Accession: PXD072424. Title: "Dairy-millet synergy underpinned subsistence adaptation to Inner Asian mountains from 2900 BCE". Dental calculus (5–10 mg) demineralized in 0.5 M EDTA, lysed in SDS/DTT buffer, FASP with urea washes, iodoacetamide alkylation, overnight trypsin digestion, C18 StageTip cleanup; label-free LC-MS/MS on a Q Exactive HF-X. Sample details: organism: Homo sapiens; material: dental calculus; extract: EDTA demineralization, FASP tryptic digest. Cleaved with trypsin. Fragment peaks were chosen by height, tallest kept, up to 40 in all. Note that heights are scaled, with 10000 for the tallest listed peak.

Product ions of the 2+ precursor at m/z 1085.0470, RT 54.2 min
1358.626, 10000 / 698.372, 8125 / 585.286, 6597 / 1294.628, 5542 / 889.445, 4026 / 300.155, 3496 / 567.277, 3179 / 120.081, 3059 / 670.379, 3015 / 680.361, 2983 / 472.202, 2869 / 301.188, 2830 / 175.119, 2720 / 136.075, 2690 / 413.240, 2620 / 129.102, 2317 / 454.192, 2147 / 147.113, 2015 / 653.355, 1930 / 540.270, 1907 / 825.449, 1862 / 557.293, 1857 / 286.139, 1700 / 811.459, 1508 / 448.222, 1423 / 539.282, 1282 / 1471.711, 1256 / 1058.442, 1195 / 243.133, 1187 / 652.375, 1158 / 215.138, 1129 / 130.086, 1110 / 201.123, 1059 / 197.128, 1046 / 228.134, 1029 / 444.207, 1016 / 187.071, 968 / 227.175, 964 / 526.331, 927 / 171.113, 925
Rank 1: N(deam)GIGELIIPENEPGSSIM(ox)PGK (65%) or N(deam)GIGELIIPENEPGSSIMP(ox)GK (20%) or something unlisted (15%)
Same sequence; the site is what is uncertain.
Peak labels for the first candidate: 129.102 is y1-18; 130.086 is y1-17; 147.113 is y1; 171.113 is int. GI; 187.071 is int. GE; 201.123 is int. SI; 215.138 is int. EL-28; 227.175 is int. LI; 228.134 is int. GIG; 243.133 is int. EL; 286.139 is b3; 300.155 is int. IGE; 301.188 is y3; 413.240 is int. IGEL; 444.207 is a5; 448.222 is y4; 454.192 is b5-18; 472.202 is b5; 557.293 is a6; 567.277 is b6-18; 585.286 is b6; 670.379 is a7; 680.361 is b7-18; 698.372 is b7; 811.459 is b8; 825.449 is y9-64; 889.445 is y9; 1294.628 is y13-64; 1358.626 is y13; 1471.711 is y14